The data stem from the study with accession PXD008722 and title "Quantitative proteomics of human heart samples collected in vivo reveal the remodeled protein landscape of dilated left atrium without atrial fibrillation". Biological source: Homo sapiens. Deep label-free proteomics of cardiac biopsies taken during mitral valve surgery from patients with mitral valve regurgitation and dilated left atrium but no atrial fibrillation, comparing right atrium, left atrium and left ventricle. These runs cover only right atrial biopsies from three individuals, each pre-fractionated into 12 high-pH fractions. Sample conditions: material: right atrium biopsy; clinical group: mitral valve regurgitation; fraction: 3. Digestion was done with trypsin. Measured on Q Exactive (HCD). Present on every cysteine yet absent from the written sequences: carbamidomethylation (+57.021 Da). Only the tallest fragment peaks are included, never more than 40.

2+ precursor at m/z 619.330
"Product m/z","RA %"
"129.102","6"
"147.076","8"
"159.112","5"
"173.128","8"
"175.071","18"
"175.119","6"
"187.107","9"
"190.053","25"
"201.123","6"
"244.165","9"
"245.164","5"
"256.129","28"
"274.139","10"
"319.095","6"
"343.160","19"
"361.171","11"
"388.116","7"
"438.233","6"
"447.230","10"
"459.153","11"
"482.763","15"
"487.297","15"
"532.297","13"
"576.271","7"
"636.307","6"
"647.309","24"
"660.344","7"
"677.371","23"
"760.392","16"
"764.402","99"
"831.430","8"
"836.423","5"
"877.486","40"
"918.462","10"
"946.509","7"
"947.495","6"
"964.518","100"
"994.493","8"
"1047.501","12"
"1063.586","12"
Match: SSVSLSW[Trp->Kynurenin]SRPK (prob. 90%)
Mods: oxidation to kynurenine on W7
Intensity explained: 75%
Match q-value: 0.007
Protein's organism: Homo sapiens
Residues the ladder does not order: S8-R9, P10-K11
Labelled peaks: y1-H2O 129.102; a2 147.076; int. SV-CO 159.112; int. SL-CO 173.128; b2 175.071; int. SV 187.107; int. SL 201.123; y2 244.165; b3-H2O 256.129; b3 274.139; b4-H2O 343.160; b4 361.171; y8++ 482.763; y4 487.297; y9++ 532.297; y5-NH3 660.344; y5 677.371; y6 764.402; y7 877.486; y8-H2O 946.509; y8-NH3 947.495; y8 964.518; b9 994.493; y9 1063.586